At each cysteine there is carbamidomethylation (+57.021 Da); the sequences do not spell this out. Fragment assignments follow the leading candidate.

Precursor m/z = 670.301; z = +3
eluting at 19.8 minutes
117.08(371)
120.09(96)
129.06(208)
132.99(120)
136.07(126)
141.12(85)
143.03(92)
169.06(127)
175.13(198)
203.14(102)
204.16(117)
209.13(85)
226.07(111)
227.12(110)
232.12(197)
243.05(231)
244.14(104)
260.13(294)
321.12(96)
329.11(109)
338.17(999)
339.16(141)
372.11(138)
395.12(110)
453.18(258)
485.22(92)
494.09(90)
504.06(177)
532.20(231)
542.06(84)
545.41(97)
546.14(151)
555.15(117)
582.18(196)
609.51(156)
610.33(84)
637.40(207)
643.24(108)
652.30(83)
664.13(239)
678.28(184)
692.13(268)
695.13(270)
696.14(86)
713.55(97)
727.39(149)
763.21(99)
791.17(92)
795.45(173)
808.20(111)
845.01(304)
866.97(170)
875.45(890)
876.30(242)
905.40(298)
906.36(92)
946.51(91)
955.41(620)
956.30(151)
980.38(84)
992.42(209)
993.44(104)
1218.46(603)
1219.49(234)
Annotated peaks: 175.13 = y1+, 338.17 = y2+, 453.18 = y3+, 582.18 = y4+, 695.13 = y5+, 808.20 = y6+, 905.40 = y7+, 992.42 = y8+, 1218.46 = y10+, 795.45 = y13++, 875.45 = y14++, 955.41 = y15++, 637.40 = y15+++, 260.13 = b2+, 791.17 = b6+, 321.12 = y2-NH3+, 232.12 = a2+, 555.15 = a4+, 678.28 = y11++ or y5-NH3+, 136.07 = imm Y, 696.14 = y5+ isotope, 906.36 = y7+ isotope, 993.44 = y8+ isotope, 1219.49 = y10+ isotope
First choice: VCCYAHPESPLIEDYR, 0.99
Modified residues: only the fixed ones
Formula: C87H129N23O28S2
Monoisotopic mass: 2007.8819 Da
Order not shown by the fragments: Y4-H6, P7-E8

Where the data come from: Species in the dataset: Drosophila melanogaster and Homo sapiens. Recorded for this sample: strain: S2. Enzyme: trypsin. What were the spectra measured on? Orbitrap Fusion. MS2 resolution: low (0.5 m/z tolerance).